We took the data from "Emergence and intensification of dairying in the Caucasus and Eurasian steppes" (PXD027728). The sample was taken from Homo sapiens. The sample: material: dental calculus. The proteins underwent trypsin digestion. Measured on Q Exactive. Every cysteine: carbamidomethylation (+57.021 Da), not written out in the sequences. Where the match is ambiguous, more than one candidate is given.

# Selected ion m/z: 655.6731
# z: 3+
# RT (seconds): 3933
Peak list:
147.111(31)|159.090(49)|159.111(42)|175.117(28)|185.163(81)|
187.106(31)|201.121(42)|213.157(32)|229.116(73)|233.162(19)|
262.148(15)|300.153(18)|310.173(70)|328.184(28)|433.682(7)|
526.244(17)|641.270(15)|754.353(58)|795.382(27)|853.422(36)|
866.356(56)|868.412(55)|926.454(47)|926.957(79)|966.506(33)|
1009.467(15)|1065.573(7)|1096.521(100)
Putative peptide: IDALN[+0.9840]EN[+0.9840]KVLVLDTDYK [95%]
Modified residues: deamidation on N5 and deamidation on N7
Formula: C87H141N19O32
Error: -0.8 ppm
Bonds covered: 11 of 16
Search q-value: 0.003
Species: Bos taurus
Observed mass: 1963.997 Da
Residues the ladder does not order: L4-K8, T14-D15
What each peak is: 147.11 y1, 310.17 y2, 526.24 y4, 641.27 y5, 754.35 y6, 853.42 y7, 966.51 y8, 1065.57 y9, 926.45 y16(2+), 229.12 b2, 300.15 b3, 201.12 a2, 185.16 int VL-CO, 213.16 int VL, 328.18 int VLD, 926.96 y16(2+)+i